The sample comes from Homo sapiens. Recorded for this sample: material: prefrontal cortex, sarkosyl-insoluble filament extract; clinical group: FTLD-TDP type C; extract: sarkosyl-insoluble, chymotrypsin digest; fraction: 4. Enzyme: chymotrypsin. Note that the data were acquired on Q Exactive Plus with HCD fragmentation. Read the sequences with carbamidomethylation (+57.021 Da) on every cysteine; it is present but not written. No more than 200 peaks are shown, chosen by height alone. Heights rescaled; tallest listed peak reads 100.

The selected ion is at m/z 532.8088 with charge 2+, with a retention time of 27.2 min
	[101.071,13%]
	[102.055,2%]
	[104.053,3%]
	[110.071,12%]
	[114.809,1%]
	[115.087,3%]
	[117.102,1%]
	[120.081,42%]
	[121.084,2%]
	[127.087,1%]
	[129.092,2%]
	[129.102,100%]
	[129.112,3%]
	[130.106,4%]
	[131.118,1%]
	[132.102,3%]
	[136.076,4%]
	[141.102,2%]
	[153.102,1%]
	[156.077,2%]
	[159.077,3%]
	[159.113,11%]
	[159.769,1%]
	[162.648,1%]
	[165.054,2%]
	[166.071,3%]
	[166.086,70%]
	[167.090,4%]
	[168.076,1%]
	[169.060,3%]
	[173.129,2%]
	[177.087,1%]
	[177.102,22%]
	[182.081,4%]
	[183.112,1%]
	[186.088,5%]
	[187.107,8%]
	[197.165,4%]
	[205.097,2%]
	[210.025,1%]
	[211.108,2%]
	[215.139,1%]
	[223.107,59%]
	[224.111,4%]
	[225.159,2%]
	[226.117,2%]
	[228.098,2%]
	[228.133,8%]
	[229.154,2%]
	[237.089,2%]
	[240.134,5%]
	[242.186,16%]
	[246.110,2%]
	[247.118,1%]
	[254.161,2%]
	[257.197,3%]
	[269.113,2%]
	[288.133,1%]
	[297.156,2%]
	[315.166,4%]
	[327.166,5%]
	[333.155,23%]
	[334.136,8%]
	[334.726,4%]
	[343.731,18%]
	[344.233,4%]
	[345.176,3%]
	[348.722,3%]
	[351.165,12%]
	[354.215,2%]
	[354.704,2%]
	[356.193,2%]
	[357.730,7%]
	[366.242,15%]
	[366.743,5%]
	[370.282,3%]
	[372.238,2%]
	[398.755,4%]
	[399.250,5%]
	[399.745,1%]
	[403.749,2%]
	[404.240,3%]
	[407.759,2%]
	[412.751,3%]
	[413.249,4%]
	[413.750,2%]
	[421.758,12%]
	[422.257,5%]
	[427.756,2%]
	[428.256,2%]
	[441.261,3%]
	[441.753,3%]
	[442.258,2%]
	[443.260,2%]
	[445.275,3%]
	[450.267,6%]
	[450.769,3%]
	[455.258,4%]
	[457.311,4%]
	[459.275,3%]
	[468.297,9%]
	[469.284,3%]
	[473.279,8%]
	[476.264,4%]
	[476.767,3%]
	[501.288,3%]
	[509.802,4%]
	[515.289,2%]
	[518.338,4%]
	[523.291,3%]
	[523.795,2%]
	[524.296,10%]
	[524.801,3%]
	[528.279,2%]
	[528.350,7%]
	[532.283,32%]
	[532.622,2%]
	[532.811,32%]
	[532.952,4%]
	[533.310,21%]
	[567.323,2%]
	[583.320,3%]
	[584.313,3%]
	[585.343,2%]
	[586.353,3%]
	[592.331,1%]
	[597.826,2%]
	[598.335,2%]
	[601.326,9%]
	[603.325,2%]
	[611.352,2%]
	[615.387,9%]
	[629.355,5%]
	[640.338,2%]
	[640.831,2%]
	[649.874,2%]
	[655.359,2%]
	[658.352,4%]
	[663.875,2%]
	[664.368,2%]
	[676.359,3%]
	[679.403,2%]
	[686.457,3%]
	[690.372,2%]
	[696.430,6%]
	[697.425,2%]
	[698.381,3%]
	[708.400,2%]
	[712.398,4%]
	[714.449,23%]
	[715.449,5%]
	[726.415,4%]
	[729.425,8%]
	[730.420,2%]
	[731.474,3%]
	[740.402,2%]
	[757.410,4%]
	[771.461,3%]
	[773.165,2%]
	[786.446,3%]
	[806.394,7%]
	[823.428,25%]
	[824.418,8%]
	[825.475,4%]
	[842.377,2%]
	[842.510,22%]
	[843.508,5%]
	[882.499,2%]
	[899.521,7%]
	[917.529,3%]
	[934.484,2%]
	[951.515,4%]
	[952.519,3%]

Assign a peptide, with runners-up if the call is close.
LKKSASVQGF
Probability correct: 99%

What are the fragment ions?
y1 at 166.09, y2 at 223.11, y3 at 351.17, y8 at 823.43, y9 at 951.52, y9++ at 476.26, b2 at 242.19, b3 at 370.28, b4 at 457.31, b5 at 528.35, b6 at 615.39, b7 at 714.45, b7++ at 357.73, b8 at 842.51, b8++ at 421.76, b9 at 899.52, b9++ at 450.27, y2-H2O at 205.10, y3-H2O at 333.16, y3-NH3 at 334.14, y8-NH3 at 806.39, y9-NH3 at 934.48, b2-NH3 at 225.16, b7-H2O at 696.43, b7-H2O++ at 348.72, b8-NH3 at 825.48, b8-H2O++ at 412.75, b8-NH3++ at 413.25, b9-NH3 at 882.50, b9-H2O++ at 441.26, b9-NH3++ at 441.75, a7 at 686.46, precursor-NH3++ at 524.30, precursor++ at 532.81, internal SA at 159.08, internal SV-CO at 159.11, internal QG at 186.09, internal SV at 187.11, internal SAS-H2O at 228.10, internal VQ at 228.13, internal SAS at 246.11, internal KK at 257.20, internal SVQ-H2O at 297.16, internal SVQ at 315.17, internal SASV at 345.18, Q immonium at 101.07, F immonium at 120.08, F immonium isotope at 121.08, y1 isotope at 167.09, y2 isotope at 224.11, b8-NH3++ isotope at 413.75, b8++ isotope at 422.26, b9-NH3++ isotope at 442.26, b9++ isotope at 450.77, y9++ isotope at 476.77, precursor-NH3++ isotope at 524.80, precursor++ isotope at 533.31, b7 isotope at 715.45, b8 isotope at 843.51, y9 isotope at 952.52

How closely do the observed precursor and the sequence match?
By calculation the m/z is 532.8086, which means an error of +0.4 ppm.

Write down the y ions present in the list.
y1, y2, y3, y8 and y9.